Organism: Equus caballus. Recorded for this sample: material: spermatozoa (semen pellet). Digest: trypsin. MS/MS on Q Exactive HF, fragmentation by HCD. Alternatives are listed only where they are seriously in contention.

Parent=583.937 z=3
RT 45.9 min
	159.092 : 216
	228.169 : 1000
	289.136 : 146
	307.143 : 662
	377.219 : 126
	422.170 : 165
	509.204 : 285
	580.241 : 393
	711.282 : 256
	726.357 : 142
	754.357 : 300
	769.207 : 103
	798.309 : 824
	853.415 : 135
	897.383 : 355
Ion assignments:
307.143 y2 +C[Carbamidomethyl]K
422.170 y3 +D
509.204 y4 +S
580.241 y5 +A
711.282 y6 +M
798.309 y7 +S
897.383 y8 +V
754.357 b6
853.415 b7 +V
726.357 a6
159.092 immonium W
First choice: FSGLWYVVSMASDC[Carbamidomethyl]K
Certainty: 99%
Could also be: nothing close
Mods: carbamidomethylation on C14; Calculated mass: 1748.7902 Da; Explained intensity: 73%; Bonds covered: 8 of 14